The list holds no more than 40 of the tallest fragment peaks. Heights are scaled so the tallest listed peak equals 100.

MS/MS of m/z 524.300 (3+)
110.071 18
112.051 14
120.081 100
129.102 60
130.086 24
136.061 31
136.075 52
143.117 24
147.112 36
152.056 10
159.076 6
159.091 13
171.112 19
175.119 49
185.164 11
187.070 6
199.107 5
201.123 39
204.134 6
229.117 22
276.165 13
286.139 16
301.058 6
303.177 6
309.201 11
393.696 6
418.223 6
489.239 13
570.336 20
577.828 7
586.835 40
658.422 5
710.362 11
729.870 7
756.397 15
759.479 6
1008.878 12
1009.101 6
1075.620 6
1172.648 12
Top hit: VEGLPTNTTLLERK
Certainty: confident, 99%
Chemical formula: C68H119N19O23 | Monoisotopic mass: 1569.8726 Da | Intensity explained: 32% | Taxon: Caulobacter vibrioides
Ions assigned:
y1 +K: 147.112
y5: 658.422
y10++: 586.835
b2 +VE: 229.117
b3 +G: 286.139
y1-H2O: 129.102
y1-NH3: 130.086
y10-H2O++: 577.828
a2: 201.123

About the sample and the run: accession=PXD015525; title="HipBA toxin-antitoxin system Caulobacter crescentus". Derived from Caulobacter vibrioides NA1000. Peptides were produced with trypsin as the protease. Recorded with HCD fragmentation (instrument: Q Exactive).